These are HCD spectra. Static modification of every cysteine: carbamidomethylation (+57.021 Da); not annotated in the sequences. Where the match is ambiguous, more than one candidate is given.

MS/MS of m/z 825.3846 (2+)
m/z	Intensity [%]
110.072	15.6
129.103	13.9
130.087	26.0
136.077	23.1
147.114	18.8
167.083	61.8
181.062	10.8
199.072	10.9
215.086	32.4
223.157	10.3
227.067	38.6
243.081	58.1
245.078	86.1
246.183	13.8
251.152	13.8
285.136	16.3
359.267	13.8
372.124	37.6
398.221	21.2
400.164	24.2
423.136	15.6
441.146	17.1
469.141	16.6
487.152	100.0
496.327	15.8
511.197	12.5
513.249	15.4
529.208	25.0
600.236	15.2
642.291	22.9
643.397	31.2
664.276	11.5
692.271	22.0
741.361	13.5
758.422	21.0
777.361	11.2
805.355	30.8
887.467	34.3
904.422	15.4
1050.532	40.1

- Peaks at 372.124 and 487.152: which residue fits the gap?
  The gap is 115.028, which matches aspartate (D), residue mass 115.027.

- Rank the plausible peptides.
  (-17.03)-QMEDLYEDFHIVK (very high, 99%)

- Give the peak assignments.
  487.152 (b4), 245.078 (ED internal), 243.081 (b2), 1050.532 (y8), 227.067 (ED-H2O internal), 372.124 (b3), 887.467 (y7), 215.086 (a2), 643.397 (y5), 130.087 (y1-NH3), 529.208 (EDFH internal), 400.164 (DFH internal), 136.077 (imm(Y)), 398.221 (FHI internal), 758.422 (y6), 147.114 (y1), 469.141 (b4-H2O), 285.136 (FH internal), 496.327 (y4), 110.072 (imm(H)), 513.249 (DFHI internal), 600.236 (b5), 129.103 (y1-H2O), 246.183 (y2), 359.267 (y3), 251.152 (HI internal), 223.157 (HI-CO internal)

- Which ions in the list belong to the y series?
  y1, y2, y3, y4, y5, y6, y7 and y8.

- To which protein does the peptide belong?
  ATPase GET3 (GET3, O43681), residues 305 to 317.